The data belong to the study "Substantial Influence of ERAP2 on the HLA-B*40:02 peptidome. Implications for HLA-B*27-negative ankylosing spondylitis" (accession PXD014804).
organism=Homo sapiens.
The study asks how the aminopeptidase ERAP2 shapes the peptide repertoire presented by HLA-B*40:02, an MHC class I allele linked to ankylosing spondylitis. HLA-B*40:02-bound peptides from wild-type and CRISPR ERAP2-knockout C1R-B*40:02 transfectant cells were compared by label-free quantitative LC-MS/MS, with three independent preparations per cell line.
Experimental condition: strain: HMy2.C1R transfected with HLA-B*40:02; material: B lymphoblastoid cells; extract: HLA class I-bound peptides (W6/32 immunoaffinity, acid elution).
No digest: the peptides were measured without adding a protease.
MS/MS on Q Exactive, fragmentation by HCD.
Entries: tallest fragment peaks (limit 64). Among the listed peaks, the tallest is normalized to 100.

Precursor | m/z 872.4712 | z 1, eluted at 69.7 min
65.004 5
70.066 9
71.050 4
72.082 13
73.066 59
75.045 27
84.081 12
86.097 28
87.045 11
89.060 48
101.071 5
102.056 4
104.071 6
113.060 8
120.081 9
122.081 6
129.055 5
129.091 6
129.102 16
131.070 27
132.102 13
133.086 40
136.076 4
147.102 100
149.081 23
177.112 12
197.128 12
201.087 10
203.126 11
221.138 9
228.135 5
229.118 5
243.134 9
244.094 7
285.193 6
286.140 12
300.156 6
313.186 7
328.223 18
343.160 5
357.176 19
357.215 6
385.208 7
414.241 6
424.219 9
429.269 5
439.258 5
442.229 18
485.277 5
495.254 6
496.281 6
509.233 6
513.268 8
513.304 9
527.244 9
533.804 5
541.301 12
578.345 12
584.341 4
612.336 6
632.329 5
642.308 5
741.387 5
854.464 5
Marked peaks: immonium V (72.082), immonium L/I (86.097), immonium E (102.056), y_1 (132.102), b_2 (229.118), y_2-H2O (243.134), b_3 (286.140), a_4 (357.215), b_4 (385.208), b_5-H2O (424.219), b_5 (442.229), a_6 (513.304), b_6 (541.301), a_7 (584.341), b_7 (612.336), b_8 (741.387), parent-H2O (854.464)
Candidates:
#1 VEGVGVAEL 0.99
Elemental formula: C38H65N9O14
Calculated monoisotopic mass: 871.4651 Da
Explained intensity: 20%
Backbone bonds with an ion: 7 of 8
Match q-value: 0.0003
Taxon: Homo sapiens
Neutral mass: 871.464 Da
Order taken from the database: V1-E2